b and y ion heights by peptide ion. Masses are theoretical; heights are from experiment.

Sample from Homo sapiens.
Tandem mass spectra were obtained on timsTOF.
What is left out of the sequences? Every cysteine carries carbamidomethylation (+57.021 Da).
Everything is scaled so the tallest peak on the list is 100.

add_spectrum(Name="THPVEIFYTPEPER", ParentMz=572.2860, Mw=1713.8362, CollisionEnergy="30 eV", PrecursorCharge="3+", mz=np.array([314.158, 364.682, 401.214, 530.257, 564.278, 627.310, 677.362, 728.357, 824.430, 891.421, 987.493]), intensity=np.array([57, 20, 24, 20, 22, 100, 35, 25, 39, 21, 51]), ion=["y5^2+", "y6^2+", "y3", "y4", "b5", "y5", "b6", "y6", "b7", "y7", "b8"])

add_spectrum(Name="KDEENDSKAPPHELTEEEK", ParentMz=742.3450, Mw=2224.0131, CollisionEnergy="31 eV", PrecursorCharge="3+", mz=np.array([276.155, 373.172, 405.198, 502.214, 557.754, 604.793, 606.281, 640.312, 731.284, 739.331, 747.875, 748.372, 795.873, 877.415, 946.411, 975.440, 1017.448, 1111.527, 1279.616]), intensity=np.array([43, 63, 61, 57, 66, 55, 48, 100, 15, 36, 44, 22, 48, 52, 16, 55, 31, 41, 44]), ion=["y2", "b3", "y3", "b4", "b10^2+", "y10^2+", "b11^2+", "y11^2+", "b6", "b13^2+", "y13^2+", "y6", "b14^2+", "y7", "b8", "b17^2+", "b9", "y9", "y11"])

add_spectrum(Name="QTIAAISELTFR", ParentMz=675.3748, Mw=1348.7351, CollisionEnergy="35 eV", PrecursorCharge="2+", mz=np.array([343.198, 423.235, 536.319, 665.362, 752.394, 814.430, 865.478, 936.515, 1007.552, 1120.636]), intensity=np.array([51, 36, 75, 23, 100, 30, 46, 48, 36, 18]), ion=["b3", "y3", "y4", "y5", "y6", "b8", "y7", "y8", "y9", "y10"])